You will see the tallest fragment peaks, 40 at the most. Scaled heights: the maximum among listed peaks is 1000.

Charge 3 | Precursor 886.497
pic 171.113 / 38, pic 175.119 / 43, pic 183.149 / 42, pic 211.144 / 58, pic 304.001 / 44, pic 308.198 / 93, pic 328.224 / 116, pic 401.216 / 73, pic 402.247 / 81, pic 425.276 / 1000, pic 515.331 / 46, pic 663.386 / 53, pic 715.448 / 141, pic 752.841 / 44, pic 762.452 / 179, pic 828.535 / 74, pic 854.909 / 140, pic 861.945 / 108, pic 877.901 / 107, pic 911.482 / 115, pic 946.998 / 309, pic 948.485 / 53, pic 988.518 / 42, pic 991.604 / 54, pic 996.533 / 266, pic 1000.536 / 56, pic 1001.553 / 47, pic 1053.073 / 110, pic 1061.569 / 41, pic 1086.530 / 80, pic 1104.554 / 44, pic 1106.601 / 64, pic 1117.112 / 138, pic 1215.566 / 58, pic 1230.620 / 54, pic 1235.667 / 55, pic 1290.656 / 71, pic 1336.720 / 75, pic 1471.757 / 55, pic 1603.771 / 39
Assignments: 171.11 is int VA, 183.15 is int PL-CO, 211.14 is int PL, 308.20 is int PLP, 328.22 is y3, 425.28 is y4, 663.39 is b6, 762.45 is b7, 861.95 is b16 2+, 911.48 is b17 2+, 947.00 is b18 2+, 996.53 is b19 2+, 1053.07 is b20 2+, 1117.11 is b21 2+
Peptide: VLLEAHVPLPHGTDNEVAVLQPPLV (90%)
Modified residues: none
Chemical formula: C122H197N31O35
Theoretical neutral mass: 2656.4588 Da
Intensity explained: 61%
Backbone bonds with an ion: 9 of 24
Protein: Collagen type XVIII alpha 1 chain (COL18A1, F1N6W9)
Position in protein: 1492-1516
Species: Bos taurus
Precursor neutral mass: 2656.469 Da
Order not fixed by the main ion series: V1-H6, P8-E16, P23-V25

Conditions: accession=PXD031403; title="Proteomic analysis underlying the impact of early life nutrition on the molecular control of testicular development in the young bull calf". The sample was obtained from Bos taurus. Recorded for this sample: material: testes parenchyma. Cleavage enzyme: trypsin. Fragmentation: HCD; instrument: Q Exactive.